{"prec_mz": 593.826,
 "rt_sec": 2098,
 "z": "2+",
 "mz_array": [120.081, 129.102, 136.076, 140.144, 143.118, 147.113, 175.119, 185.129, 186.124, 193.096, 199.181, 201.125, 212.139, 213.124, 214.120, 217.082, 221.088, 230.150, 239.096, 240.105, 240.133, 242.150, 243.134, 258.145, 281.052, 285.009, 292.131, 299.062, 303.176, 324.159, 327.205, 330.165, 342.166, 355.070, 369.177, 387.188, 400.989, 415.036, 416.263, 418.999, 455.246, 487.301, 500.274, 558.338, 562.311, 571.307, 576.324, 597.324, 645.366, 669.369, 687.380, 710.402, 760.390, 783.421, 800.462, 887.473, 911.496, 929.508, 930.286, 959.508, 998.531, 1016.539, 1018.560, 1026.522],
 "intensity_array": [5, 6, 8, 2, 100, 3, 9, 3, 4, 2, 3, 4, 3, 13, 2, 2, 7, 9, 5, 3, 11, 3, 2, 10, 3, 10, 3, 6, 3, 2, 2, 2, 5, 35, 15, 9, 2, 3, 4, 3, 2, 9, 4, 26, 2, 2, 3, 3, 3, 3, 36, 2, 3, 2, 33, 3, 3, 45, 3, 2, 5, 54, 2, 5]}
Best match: (+57.02)-LSELEAALQR (leaning, 80%)
Assigned peaks:
y(1): 175.119
y(2): 303.176
y(3): 416.263
y(4): 487.301
y(5): 558.338
y(6): 687.380
y(7): 800.462
y(8): 929.508
y(9): 1016.539
b(2): 258.145
b(3): 387.188
b(4): 500.274
y(6)-H2O: 669.369
y(8)-H2O: 911.496
y(9)-H2O: 998.531
b(2)-H2O: 240.133
b(3)-H2O: 369.177
a(1): 143.118
a(2): 230.150
AL internal: 185.129
SE internal: 217.082
LQ internal: 242.150
EL internal: 243.134
SEL internal: 330.165

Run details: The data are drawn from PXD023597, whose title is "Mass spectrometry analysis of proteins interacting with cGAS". Sample source (organism): Homo sapiens. Recorded for this sample: strain: HEK293A; material: cell lysate immunoprecipitate; extract: S-protein agarose pull-down, SDS-PAGE gel slices, trypsin digest. The peptides result from digestion with trypsin. MS instrument: LTQ Orbitrap Elite | fragmentation: HCD.